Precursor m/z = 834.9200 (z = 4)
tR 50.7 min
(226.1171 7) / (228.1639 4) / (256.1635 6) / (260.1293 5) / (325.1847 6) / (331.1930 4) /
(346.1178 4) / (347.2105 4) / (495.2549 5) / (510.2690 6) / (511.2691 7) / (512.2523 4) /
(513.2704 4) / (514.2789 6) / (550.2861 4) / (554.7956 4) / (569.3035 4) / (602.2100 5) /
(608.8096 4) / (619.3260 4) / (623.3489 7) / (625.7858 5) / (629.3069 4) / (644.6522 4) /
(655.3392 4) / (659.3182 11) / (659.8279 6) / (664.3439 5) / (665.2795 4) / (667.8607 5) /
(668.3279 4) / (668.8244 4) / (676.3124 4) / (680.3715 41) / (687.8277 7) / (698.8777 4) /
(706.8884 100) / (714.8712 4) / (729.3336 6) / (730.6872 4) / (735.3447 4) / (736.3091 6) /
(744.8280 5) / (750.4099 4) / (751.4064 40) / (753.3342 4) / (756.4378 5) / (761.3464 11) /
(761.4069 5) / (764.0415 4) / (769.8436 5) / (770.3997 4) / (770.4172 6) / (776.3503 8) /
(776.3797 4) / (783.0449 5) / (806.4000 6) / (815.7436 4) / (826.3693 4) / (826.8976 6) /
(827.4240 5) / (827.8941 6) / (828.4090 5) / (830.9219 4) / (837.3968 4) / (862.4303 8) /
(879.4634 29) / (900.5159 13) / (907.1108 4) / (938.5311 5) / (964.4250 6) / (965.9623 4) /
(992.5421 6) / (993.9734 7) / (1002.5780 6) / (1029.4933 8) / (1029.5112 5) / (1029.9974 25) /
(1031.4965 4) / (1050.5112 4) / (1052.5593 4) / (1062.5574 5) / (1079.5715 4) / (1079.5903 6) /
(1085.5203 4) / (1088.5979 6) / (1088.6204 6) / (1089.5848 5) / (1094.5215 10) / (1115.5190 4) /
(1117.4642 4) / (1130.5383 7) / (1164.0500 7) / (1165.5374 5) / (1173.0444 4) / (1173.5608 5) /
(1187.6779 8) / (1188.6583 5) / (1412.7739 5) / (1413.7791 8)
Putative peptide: KVEGQLGC[Carbamidomethyl]KPEVTIEC[Carbamidomethyl]TGAEASIQAGIYATR 0.90
Modified residues: carbamidomethylation on C8 and carbamidomethylation on C16
Monoisotopic mass: 3335.6490 Da
Precursor mass error: +0.6 ppm
Explained intensity: 26%
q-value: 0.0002
Stretches of unproven order: K1-I14, E15-G18, E20-A21, A29-R31
Fragment annotation:
mz,ion
347.2105,y3+
510.2690,y4+
623.3489,y5+
680.3715,y6+
751.4064,y7+
879.4634,y8+
992.5421,y9+
1079.5903,y10+
770.4172,b14++
993.9734,b18++
1029.5112,b19++
1173.0444,b22++
862.4303,y8-NH3+
1062.5574,y10-NH3+
1079.5715,b10-H2O+
761.4069,b14-H2O++
1085.5203,b20-NH3++
1164.0500,b22-H2O++

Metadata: The sample analysed here came from Homo sapiens. Experimental condition: material: esophagogastric junction tissue. Protein digestion was performed with trypsin. Spectra were acquired on autoflex.